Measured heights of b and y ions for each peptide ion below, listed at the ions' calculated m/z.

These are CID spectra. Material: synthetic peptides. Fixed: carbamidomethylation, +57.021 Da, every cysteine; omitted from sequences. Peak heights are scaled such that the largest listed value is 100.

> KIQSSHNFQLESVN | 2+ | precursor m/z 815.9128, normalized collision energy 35
232.129 / 1 [y2], 242.186 / 1 [b2], 319.161 / 2 [y3], 370.245 / 2 [b3], 398.209 / 1 [b7++], 448.204 / 4 [y4], 457.277 / 1 [b4], 471.743 / 1 [b8++], 535.773 / 7 [b9++], 544.262 / 4 [y9++],
544.309 / 4 [b5], 561.288 / 6 [y5], 592.315 / 10 [b10++], 631.294 / 1 [y11++], 656.836 / 52 [b11++], 681.368 / 9 [b6], 689.346 / 4 [y6], 695.323 / 1 [y12++], 700.352 / 41 [b12++], 749.886 / 100 [b13++],
795.411 / 9 [b7], 836.415 / 2 [y7], 942.479 / 14 [b8], 950.458 / 2 [y8], 1070.538 / 20 [b9], 1087.517 / 4 [y9], 1174.549 / 2 [y10], 1183.622 / 22 [b10], 1261.581 / 4 [y11], 1312.664 / 17 [b11],
1389.639 / 2 [y12], 1399.696 / 3 [b12], 1498.765 / 1 [b13], 1502.723 / 1 [y13]

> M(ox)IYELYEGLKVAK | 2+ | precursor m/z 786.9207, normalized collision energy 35
261.127 / 11 [b2], 308.213 / 1 [y6++], 317.218 / 17 [y3], 424.190 / 35 [b3], 445.313 / 17 [y4], 510.808 / 3 [y9++], 553.233 / 28 [b4], 558.397 / 7 [y5], 575.329 / 2 [y10++], 615.419 / 55 [y6],
628.815 / 5 [b10++], 656.861 / 54 [y11++], 666.317 / 23 [b5], 678.349 / 5 [b11++], 713.403 / 7 [y12++], 713.868 / 7 [b12++], 744.461 / 50 [y7], 829.380 / 12 [b6], 907.525 / 100 [y8], 958.423 / 17 [b7],
1015.444 / 9 [b8], 1020.609 / 63 [y9], 1128.528 / 25 [b9], 1149.651 / 58 [y10], 1256.623 / 5 [b10], 1312.715 / 73 [y11], 1355.692 / 22 [b11], 1425.799 / 4 [y12], 1426.729 / 17 [b12]

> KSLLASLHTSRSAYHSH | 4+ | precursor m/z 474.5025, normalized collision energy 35
156.077 / 21 [y1], 216.134 / 1 [b2], 221.655 / 1 [b4++], 234.438 / 1 [y6+++], 243.109 / 11 [y2], 257.173 / 1 [b5++], 272.119 / 2 [y4++], 284.176 / 1 [b8+++], 286.472 / 1 [y7+++], 300.689 / 1 [b6++],
307.638 / 1 [y5++], 315.483 / 1 [y8+++], 317.859 / 1 [b9+++], 329.218 / 1 [b3], 346.870 / 1 [b10+++], 351.154 / 1 [y6++], 357.231 / 2 [b7++], 380.168 / 6 [y3], 394.851 / 62 [y10+++], 398.903 / 3 [b11+++],
425.761 / 19 [b8++], 427.914 / 3 [b12+++], 429.204 / 3 [y7++], 432.546 / 10 [y11+++], 442.302 / 4 [b4], 451.593 / 6 [b13+++], 461.557 / 68 [y12+++], 476.285 / 1 [b9++], 485.236 / 20 [y13+++], 505.947 / 6 [b14+++],
513.340 / 3 [b5], 522.931 / 100 [y14+++], 523.244 / 100 [y9++], 543.231 / 7 [y4], 591.774 / 67 [y10++], 600.372 / 10 [b6], 614.268 / 3 [y5], 641.367 / 3 [b12++], 648.316 / 7 [y11++], 691.832 / 38 [y12++],
701.300 / 2 [y6], 713.456 / 12 [b7], 727.350 / 79 [y13++], 758.418 / 12 [b14++], 783.892 / 61 [y14++], 850.515 / 1 [b8], 870.463 / 1 [b16++], 944.433 / 1 [y8], 1038.594 / 1 [b10], 1045.481 / 1 [y9],
1281.727 / 1 [b12]

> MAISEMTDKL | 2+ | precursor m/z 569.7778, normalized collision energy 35
203.085 / 29 [b2], 260.197 / 7 [y2], 304.160 / 1 [y5++], 316.169 / 27 [b3], 375.224 / 11 [y3], 403.201 / 10 [b4], 412.197 / 1 [y7++], 468.739 / 23 [y8++], 476.271 / 27 [y4], 504.230 / 38 [b9++],
504.258 / 38 [y9++], 532.244 / 18 [b5], 607.312 / 23 [y5], 663.284 / 18 [b6], 736.355 / 23 [y6], 764.332 / 9 [b7], 823.387 / 100 [y7], 879.359 / 29 [b8], 936.471 / 70 [y8], 1007.454 / 50 [b9],
1007.508 / 50 [y9]